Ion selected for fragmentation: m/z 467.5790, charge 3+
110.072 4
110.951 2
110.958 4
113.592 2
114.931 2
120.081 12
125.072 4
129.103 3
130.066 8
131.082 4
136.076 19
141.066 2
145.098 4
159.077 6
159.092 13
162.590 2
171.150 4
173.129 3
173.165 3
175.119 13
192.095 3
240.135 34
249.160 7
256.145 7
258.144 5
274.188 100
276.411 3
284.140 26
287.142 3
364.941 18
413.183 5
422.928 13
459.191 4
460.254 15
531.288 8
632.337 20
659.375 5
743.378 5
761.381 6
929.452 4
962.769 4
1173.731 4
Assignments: a(2) 131.08; b(2)-H2O 141.07; b(2) 159.08; W immonium 159.09; y(1) 175.12; b(3)-H2O 240.14; int PW-CO 256.15; b(3) 258.14; y(2) 274.19; int PW 284.14; int PWE 413.18; y(4) 460.25; y(5) 531.29; y(6) 632.34; y(7)-H2O 743.38; y(7) 761.38; y(8)-H2O 929.45
Call: ASVVPWETAADVR (prob. 0.99)
PTMs: none | Monoisotopic mass: 1399.7096 Da | Mass error: +4.0 ppm | Intensity explained: 66% | From protein: Phosphoethanolamine/phosphocholine phosphatase (PHOSPHO1, Q8TCT1) | Taxon: Homo sapiens | Precursor neutral mass: 1399.715 Da | Order not shown by the fragments: A1-S2, V4-W6, A10-D11

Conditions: The biological source of the sample is Homo sapiens. The digestion used trypsin. Acquired with HCD fragmentation.